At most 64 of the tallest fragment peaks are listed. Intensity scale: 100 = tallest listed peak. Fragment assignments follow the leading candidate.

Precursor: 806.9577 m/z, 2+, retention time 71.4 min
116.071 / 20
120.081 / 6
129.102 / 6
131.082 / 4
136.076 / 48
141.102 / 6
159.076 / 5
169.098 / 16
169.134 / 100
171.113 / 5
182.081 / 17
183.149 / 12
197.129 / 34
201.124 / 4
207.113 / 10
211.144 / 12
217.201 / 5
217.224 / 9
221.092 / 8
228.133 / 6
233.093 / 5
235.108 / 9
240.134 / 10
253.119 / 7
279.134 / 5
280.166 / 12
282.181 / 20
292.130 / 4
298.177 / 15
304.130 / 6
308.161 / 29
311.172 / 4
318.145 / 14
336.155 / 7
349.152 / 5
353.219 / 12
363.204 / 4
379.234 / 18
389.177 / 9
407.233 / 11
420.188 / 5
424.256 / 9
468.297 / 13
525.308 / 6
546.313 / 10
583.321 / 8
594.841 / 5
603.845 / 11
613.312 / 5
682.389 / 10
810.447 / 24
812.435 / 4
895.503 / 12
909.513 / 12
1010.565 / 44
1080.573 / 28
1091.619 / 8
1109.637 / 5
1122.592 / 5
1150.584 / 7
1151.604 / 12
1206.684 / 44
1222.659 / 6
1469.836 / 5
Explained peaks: y1 +P 116.071, y4 +RPV 468.297, y5 +D 583.321, y6 +V 682.389, y7 +Q 810.447, y8 +V 909.513, y9 +T 1010.565, y10 +V 1109.637, y11 +P 1206.684, y11 2+ 603.845, b3 +[Gln->pyro-Glu]-QVP 308.161, b4 +V 407.233, y2-H2O 197.129, y10-H2O 1091.619, y10-H2O 2+ 546.313, y11-H2O 2+ 594.841, a3 280.166, a4 379.234, int(PVT) 298.177, int(PVTVQ) 525.308
Putative peptide: [Gln->pyro-Glu]-QVPVPVTVQVDRPVP - almost certain
Modifications: cyclisation to pyroglutamate on the N-terminus
Molecular formula: C74H121N19O21
Precursor error: +1.5 ppm
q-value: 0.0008
Source protein: Uncharacterized protein (HERILL_LOCUS8684, A0A7R8URU7)
Organism: Hermetia illucens
Neutral mass: 1611.901 Da

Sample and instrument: Derived from Hermetia illucens. These are peptides measured without any protease digest. Fragment spectra were generated by HCD and measured on Q Exactive HF-X.